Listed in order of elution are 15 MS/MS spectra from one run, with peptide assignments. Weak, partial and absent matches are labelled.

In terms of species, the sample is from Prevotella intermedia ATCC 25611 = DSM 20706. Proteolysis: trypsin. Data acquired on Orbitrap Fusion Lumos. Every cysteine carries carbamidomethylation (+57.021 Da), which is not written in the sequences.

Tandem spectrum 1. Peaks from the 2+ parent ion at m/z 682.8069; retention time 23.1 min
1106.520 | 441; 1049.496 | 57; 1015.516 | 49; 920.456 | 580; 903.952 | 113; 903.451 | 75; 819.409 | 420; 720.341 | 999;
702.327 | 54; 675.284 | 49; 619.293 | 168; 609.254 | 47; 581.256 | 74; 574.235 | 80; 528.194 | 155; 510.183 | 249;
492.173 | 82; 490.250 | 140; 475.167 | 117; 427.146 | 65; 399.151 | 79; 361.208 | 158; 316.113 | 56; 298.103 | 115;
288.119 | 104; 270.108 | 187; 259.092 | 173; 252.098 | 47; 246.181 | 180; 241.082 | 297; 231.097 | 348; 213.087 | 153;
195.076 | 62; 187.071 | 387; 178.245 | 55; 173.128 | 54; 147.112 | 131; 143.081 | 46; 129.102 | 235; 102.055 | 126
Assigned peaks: y1 at 147.112 | y2 at 246.181 | y3 at 361.208 | y4 at 490.250 | y5 at 619.293 | y6 at 720.341 | y7 at 819.409 | y8 at 920.456 | y9 at 1049.496 | y10 at 1106.520 | b2 at 259.092 | b3 at 316.113 | y1-H2O at 129.102 | y6-H2O at 702.327 | b2-H2O at 241.082 | b3-H2O at 298.103 | b4-H2O at 427.146 | b5-H2O at 528.194 | a1 at 102.055 | a2 at 231.097 | a3 at 288.119 | internal-EG at 187.071 | internal-TEED at 475.167
Plausible peptides: {"EEGETVTEEDVK": "near certain"}
Calculated mass: 1363.5991 Da

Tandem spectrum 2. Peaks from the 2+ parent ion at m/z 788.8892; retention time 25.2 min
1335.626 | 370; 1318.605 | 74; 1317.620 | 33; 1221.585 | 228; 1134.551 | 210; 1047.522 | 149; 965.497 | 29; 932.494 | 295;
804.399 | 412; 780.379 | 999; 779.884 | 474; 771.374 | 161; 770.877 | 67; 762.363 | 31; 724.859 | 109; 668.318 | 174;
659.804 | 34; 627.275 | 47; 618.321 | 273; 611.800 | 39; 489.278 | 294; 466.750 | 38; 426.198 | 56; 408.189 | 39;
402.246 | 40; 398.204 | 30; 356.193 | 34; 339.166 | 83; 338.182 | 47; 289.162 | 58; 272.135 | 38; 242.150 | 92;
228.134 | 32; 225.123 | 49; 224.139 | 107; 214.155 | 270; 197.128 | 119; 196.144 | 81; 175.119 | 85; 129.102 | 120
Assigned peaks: y1 at 175.119 | y2 at 289.162 | y3 at 402.246 | y4 at 489.278 | y5 at 618.321 | y6 at 804.399 | y7 at 932.494 | y7 2+ at 466.750 | y8 at 1047.522 | y9 at 1134.551 | y10 at 1221.585 | y11 at 1335.626 | y11 2+ at 668.318 | y12 2+ at 724.859 | b2 at 242.150 | b3 at 356.193 | y2-NH3 at 272.135 | y11-H2O at 1317.620 | y11-NH3 at 1318.605 | y11-NH3 2+ at 659.804 | b2-H2O at 224.139 | b2-NH3 at 225.123 | b3-H2O at 338.182 | b3-NH3 at 339.166 | b4-NH3 at 426.198 | b6-H2O at 627.275 | a2 at 214.155 | precursor-H2O 2+ at 779.884 | precursor-NH3 2+ at 780.379 | internal-LN at 228.134
Plausible peptides: {"QLNSSDKWESINR": "near certain"}
Calculated mass: 1575.7641 Da

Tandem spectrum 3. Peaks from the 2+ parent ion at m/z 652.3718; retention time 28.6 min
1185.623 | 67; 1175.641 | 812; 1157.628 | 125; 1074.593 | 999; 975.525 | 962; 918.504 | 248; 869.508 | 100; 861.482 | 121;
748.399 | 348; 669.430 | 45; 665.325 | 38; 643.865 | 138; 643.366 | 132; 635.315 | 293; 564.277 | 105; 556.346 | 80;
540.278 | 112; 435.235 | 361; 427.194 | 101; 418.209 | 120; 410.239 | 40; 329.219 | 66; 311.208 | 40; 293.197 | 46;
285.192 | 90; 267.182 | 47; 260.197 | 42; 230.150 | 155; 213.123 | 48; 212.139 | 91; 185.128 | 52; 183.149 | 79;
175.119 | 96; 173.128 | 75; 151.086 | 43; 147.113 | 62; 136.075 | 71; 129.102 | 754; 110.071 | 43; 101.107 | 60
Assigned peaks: y1 at 175.119 | y3 at 435.235 | y4 at 564.277 | y5 at 635.315 | y6 at 748.399 | y7 at 861.482 | y8 at 918.504 | y9 at 975.525 | y10 at 1074.593 | y11 at 1175.641 | b2 at 230.150 | b3 at 329.219 | b6 at 556.346 | b7 at 669.430 | b9 at 869.508 | y3-NH3 at 418.209 | y11-H2O at 1157.628 | b2-H2O at 212.139 | b2-NH3 at 213.123 | b3-H2O at 311.208 | a1 at 101.107 | precursor-H2O 2+ at 643.366 | precursor-NH3 2+ at 643.865 | internal-LA at 185.128 | immonium Y at 136.075
Plausible peptides: {"KTVGGLLAEPYR": "near certain"}
Calculated mass: 1302.7296 Da

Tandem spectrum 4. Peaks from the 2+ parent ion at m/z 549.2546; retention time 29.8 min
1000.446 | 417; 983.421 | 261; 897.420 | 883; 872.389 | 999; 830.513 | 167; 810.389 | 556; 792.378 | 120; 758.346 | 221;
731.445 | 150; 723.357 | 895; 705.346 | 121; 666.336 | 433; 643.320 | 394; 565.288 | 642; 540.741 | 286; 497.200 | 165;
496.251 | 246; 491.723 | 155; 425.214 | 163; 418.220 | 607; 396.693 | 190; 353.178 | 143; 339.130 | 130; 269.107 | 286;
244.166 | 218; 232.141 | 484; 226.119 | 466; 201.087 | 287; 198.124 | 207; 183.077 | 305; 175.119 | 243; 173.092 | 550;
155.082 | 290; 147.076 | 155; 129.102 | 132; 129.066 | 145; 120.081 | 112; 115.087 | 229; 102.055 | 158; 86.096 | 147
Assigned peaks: y1 at 175.119 | y2 at 232.141 | y3 at 418.220 | y4 at 565.288 | y5 at 666.336 | y6 at 723.357 | y7 at 810.389 | y8 at 897.420 | b2 at 201.087 | y6-H2O at 705.346 | y6-H2O 2+ at 353.178 | y7-H2O at 792.378 | y7-H2O 2+ at 396.693 | b2-H2O at 183.077 | a1 at 102.055 | a2 at 173.092 | precursor-NH3 2+ at 540.741 | immonium F at 120.081
Plausible peptides: {"EASSGTFWGR": "near certain"}
Calculated mass: 1096.4938 Da

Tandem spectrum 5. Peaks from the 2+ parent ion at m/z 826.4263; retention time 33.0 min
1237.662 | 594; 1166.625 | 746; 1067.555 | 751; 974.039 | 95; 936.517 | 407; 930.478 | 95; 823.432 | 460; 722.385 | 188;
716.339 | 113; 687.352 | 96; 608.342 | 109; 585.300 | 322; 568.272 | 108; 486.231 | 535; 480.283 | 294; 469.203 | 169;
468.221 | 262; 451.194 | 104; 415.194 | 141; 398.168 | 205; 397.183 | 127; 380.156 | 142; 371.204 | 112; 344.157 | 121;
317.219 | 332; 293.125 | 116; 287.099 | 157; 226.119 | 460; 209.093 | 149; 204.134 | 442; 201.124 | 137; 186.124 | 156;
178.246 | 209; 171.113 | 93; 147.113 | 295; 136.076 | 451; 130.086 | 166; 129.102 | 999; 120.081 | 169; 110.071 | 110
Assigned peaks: y1 at 147.113 | y2 at 204.134 | y3 at 317.219 | y4 at 480.283 | y5 at 608.342 | y6 at 722.385 | y7 at 823.432 | y8 at 936.517 | y9 at 1067.555 | y10 at 1166.625 | y11 at 1237.662 | b3 at 287.099 | b4 at 415.194 | b5 at 486.231 | b6 at 585.300 | b7 at 716.339 | b9 at 930.478 | y1-H2O at 129.102 | y1-NH3 at 130.086 | y2-H2O at 186.124 | b4-H2O at 397.183 | b4-NH3 at 398.168 | b5-H2O at 468.221 | b5-NH3 at 469.203 | b6-NH3 at 568.272 | internal-AV at 171.113 | internal-TNQ at 344.157 | internal-GNKA at 371.204 | immonium Y at 136.076
Plausible peptides: {"DGNKAVMLTNQYLGK": "near certain"}
Calculated mass: 1650.8399 Da

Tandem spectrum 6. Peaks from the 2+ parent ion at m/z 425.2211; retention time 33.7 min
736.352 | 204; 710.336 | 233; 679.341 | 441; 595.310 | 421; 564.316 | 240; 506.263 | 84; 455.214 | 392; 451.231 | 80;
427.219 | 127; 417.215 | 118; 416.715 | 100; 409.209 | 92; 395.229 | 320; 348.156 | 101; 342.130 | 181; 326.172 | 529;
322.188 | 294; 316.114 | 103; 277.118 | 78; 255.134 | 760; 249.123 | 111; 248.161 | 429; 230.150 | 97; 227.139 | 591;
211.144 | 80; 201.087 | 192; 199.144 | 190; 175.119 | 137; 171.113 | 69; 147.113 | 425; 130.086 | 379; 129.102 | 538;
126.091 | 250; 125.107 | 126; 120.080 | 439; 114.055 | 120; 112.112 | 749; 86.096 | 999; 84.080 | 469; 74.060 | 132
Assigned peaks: y1 at 147.113 | y3 at 395.229 | y6 at 736.352 | b2 at 211.144 | b3 at 326.172 | b4 at 455.214 | y1-H2O at 129.102 | y1-NH3 at 130.086 | y4-H2O at 506.263 | a4 at 427.219 | internal-PDE at 342.130 | immonium T at 74.060 | immonium K-NH3 at 84.080 | immonium L/I at 86.096 | immonium F at 120.080
Plausible peptides: {"IPDETFK": "very likely"}
Calculated mass: 848.4280 Da

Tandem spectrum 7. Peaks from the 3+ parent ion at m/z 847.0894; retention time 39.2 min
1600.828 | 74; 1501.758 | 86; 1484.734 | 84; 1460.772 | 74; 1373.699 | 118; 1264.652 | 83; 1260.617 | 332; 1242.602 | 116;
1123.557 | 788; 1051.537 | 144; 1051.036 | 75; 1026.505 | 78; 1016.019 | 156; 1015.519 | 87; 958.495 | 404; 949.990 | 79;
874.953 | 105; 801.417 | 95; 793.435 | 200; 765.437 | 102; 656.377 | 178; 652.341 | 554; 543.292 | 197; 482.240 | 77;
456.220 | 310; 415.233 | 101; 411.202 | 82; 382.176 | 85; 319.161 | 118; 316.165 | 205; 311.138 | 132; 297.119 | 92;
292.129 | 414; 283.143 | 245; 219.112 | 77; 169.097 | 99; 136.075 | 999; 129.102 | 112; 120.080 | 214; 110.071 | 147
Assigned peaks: y3 at 319.161 | y4 at 456.220 | y6 at 652.341 | y9 at 1026.505 | y10 at 1123.557 | y11 at 1260.617 | y12 at 1373.699 | y13 at 1501.758 | y14 at 1600.828 | y17 2+ at 958.495 | y18 2+ at 1015.519 | y19 2+ at 1051.036 | b3 at 292.129 | y1-H2O at 129.102 | y11-H2O at 1242.602 | y13-NH3 at 1484.734 | y17-NH3 2+ at 949.990 | internal-PA at 169.097 | internal-FA at 219.112 | internal-ANP at 283.143 | internal-YF at 311.138 | internal-PAF at 316.165 | internal-AYF at 382.176 | internal-PAFV at 415.233 | internal-PAFVQ at 543.292 | internal-PAFVQI at 656.377 | immonium H at 110.071 | immonium F at 120.080 | immonium Y at 136.075 | y18 2+ isotope at 1016.019 | y19 2+ isotope at 1051.537
Plausible peptides: {"GAYFANPAFVQIHPTCIPVHGDK": "near certain"}
Calculated mass: 2538.2478 Da | Species: Prevotella intermedia

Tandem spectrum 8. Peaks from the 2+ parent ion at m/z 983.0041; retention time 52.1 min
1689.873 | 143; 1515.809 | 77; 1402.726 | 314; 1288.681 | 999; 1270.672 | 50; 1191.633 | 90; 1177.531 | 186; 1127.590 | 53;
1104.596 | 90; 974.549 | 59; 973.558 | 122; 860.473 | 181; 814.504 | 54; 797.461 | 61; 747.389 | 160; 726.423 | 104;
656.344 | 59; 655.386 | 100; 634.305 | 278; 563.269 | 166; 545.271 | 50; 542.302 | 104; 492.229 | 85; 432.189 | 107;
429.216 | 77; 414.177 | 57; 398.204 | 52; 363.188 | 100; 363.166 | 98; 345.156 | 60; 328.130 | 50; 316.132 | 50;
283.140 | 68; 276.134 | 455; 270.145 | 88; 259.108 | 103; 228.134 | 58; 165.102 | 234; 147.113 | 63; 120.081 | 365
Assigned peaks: y1 at 147.113 | y3 at 363.188 | y4 at 492.229 | y5 at 563.269 | y6 at 634.305 | y7 at 747.389 | y8 at 860.473 | y9 at 973.558 | y10 at 1104.596 | y11 at 1191.633 | y12 at 1288.681 | y14 at 1515.809 | y16 at 1689.873 | b2 at 276.134 | b3 at 363.166 | y12-H2O at 1270.672 | b2-NH3 at 259.108 | b3-H2O at 345.156 | b4-H2O at 432.189 | b5-H2O at 545.271 | internal-LN at 228.134 | internal-PSM at 316.132 | internal-PSML at 429.216 | internal-PSMLL at 542.302 | internal-PSMLLL at 655.386 | immonium F at 120.081
Plausible peptides: {"FQSSLNPSMLLLAAETDK": "near certain"}
Calculated mass: 1963.9925 Da

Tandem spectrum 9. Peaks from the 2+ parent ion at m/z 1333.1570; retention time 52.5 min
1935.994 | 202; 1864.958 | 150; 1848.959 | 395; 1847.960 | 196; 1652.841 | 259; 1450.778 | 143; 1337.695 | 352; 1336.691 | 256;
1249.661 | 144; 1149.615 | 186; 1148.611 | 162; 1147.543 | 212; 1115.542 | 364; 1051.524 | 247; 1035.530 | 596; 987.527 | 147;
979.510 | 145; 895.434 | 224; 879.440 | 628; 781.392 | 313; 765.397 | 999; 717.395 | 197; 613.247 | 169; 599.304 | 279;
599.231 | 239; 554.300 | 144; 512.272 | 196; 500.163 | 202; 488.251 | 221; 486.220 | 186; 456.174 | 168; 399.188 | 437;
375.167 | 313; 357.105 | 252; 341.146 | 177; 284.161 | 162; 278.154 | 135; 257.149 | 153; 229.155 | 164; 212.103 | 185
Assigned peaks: y2 at 278.154 | y4 at 554.300 | y6 at 765.397 | y7 at 879.440 | y9 at 1035.530 | y10 at 1148.611 | y11 at 1249.661 | y12 at 1336.691 | b6-NH3 at 599.231 | internal-PNY at 375.167 | internal-PNYL at 488.251 | y10 isotope at 1149.615 | y12 isotope at 1337.695
Plausible peptides: {"IENDGSVSP(+15.99)VSDISTLGVNPNYLMK": "very likely"}
Calculated mass: 2664.2953 Da

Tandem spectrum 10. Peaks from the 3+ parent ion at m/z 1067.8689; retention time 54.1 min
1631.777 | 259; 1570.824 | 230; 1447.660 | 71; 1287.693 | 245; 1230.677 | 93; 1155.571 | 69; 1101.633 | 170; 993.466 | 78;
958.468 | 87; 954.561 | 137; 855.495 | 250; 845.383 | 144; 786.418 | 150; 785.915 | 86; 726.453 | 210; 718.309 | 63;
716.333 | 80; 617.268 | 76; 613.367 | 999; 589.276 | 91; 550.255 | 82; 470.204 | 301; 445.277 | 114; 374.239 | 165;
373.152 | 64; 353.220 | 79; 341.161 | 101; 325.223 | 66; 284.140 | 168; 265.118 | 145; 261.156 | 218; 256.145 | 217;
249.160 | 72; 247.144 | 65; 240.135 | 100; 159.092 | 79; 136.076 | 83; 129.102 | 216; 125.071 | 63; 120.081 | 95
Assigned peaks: y3 at 261.156 | y4 at 374.239 | y5 at 445.277 | y7 at 613.367 | y8 at 726.453 | y9 at 855.495 | y10 at 954.561 | y11 at 1101.633 | y12 at 1230.677 | y13 at 1287.693 | y15 at 1570.824 | y15 2+ at 785.915 | b4 at 550.255 | b11 at 1447.660 | b13 at 1631.777 | y1-H2O at 129.102 | b6-H2O at 718.309 | b8-H2O at 993.466 | a2 at 265.118 | internal-PAA at 240.135 | internal-FV at 247.144 | internal-PW-CO at 256.145 | internal-PW at 284.140 | internal-PWG at 341.161 | internal-IPAA at 353.220 | internal-WGE at 373.152 | internal-PWGE at 470.204 | internal-PWGEF at 617.268 | immonium F at 120.081 | immonium Y at 136.076 | immonium W at 159.092 | y15 2+ isotope at 786.418
Plausible peptides: {"EYKEGEKFCYILAPWGEFVEIPAALGGK": "very likely"}
Calculated mass: 3200.5893 Da

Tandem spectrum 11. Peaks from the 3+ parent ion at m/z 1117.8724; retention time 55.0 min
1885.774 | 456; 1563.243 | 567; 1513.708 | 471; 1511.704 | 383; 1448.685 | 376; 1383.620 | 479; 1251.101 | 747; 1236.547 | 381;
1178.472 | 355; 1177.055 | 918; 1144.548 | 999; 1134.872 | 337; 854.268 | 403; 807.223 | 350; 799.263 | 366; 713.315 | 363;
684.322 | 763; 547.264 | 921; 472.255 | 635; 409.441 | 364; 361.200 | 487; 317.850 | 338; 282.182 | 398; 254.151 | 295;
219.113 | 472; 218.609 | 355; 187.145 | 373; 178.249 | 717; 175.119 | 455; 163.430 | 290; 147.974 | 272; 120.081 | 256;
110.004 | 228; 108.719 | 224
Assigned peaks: y1 at 175.119 | y2 at 361.200 | y4 at 547.264 | y5 at 684.322 | y9 at 1236.547 | y10 at 1383.620 | b2 at 219.113 | b5-H2O at 472.255 | internal-PAI at 282.182 | immonium F at 120.081
Plausible peptides: {"FALGTLANPDPAISNSGLTQFYEM(+15.99)LHGEWR": "toss-up"}

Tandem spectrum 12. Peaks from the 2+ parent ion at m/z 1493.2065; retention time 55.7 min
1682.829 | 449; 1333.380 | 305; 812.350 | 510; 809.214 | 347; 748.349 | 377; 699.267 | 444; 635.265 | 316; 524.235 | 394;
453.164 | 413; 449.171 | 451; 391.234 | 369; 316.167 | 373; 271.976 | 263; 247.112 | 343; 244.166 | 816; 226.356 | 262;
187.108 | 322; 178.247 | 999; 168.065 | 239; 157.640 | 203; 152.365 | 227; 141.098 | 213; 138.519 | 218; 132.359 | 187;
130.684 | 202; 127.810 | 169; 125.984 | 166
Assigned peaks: y2 at 244.166 | y3 at 391.234 | b4 at 453.164 | b6 at 699.267 | b7 at 812.350 | b6-CH4SO at 635.265 | b7-CH4SO at 748.349 | internal-PAF at 316.167 | internal-SDVM(+15.99) at 449.171
Plausible peptides: {"YSSDVM(+15.99)IPAFLNSYTSM(+15.99)SGNGLNIFPK": "toss-up"}

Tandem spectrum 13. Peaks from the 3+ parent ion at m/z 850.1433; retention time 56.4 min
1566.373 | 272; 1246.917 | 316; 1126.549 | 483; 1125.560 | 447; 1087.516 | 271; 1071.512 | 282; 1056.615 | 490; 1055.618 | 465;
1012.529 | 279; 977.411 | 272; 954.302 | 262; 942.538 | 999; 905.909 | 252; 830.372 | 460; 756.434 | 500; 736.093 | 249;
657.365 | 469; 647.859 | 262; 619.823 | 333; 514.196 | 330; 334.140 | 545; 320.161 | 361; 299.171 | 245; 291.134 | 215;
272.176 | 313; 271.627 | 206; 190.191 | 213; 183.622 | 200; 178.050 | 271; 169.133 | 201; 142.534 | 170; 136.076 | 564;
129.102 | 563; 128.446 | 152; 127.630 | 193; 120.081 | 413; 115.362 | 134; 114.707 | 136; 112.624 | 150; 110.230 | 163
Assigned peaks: y6 at 657.365 | y7 at 756.434 | y9 at 942.538 | y10 at 1055.618 | b9 at 1125.560 | b10 2+ at 619.823 | internal-NLA at 299.171 | immonium Y at 136.076 | y10 isotope at 1056.615
Plausible peptides: {"KYNIDTIYNLAALLSVVAEGKPR": "very likely"}
Calculated mass: 2547.4061 Da

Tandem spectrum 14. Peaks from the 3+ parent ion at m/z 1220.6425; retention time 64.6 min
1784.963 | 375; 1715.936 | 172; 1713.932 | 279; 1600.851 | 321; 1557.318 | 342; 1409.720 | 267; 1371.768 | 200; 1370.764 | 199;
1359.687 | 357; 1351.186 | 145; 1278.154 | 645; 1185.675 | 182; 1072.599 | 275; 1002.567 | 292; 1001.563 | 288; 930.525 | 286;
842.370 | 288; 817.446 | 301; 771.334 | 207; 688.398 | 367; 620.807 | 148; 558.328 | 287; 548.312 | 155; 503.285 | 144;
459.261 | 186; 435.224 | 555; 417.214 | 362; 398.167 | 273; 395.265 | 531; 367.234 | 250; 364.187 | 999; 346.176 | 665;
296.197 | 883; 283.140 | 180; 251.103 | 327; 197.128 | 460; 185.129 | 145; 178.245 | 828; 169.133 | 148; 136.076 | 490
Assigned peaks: y4 at 503.285 | y6 at 688.398 | y7 at 817.446 | y8 at 930.525 | y9 at 1001.563 | y10 at 1072.599 | y11 at 1185.675 | y13 at 1370.764 | y15 at 1600.851 | y16 at 1713.932 | y17 at 1784.963 | y24 2+ at 1278.154 | y25 2+ at 1359.687 | b3 at 364.187 | b5 at 548.312 | b3-H2O at 346.176 | b4-H2O at 459.261 | internal-PV-CO at 169.133 | internal-LA at 185.129 | internal-PV at 197.128 | internal-SY at 251.103 | internal-PGQ at 283.140 | internal-PVV at 296.197 | internal-APVV at 367.234 | internal-PVVV at 395.265 | internal-PGQD at 398.167 | internal-VYPG at 417.214 | internal-SYLA at 435.224 | internal-PVVVY at 558.328 | immonium Y at 136.076 | y9 isotope at 1002.567 | y13 isotope at 1371.768
Plausible peptides: {"ISYLAPVVVYPGQDEMLALTENALAALEGKQEVK": "very likely"}
Calculated mass: 3658.9168 Da | Species: Prevotella intermedia

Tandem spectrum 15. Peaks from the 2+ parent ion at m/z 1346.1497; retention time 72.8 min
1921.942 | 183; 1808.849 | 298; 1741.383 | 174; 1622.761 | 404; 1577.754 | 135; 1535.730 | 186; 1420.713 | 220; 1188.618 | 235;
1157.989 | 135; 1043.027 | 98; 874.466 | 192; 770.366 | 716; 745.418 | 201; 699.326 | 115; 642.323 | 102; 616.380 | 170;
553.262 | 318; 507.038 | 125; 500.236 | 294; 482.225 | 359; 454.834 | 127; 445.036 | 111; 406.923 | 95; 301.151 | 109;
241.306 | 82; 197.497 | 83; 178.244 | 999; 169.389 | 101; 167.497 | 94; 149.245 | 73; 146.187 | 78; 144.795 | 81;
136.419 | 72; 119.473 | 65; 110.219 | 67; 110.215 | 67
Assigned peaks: y6 at 616.380 | y7 at 745.418 | y8 at 874.466 | y11 at 1188.618 | y13 at 1420.713 | y14 at 1535.730 | y15 at 1622.761 | y16 at 1808.849 | y17 at 1921.942 | b5 at 500.236 | b7 at 699.326 | b8 at 770.366 | b5-H2O at 482.225 | b6-H2O at 553.262 | internal-TAQ at 301.151
Plausible peptides: {"(-17.03)-QSSITAQALWSDTMSQVEETLGGLR": "toss-up", "(-17.03)-QSSITAQAIWSDTMSQVEETLGGLR": "toss-up"}
Leucine and isoleucine cannot be told apart here.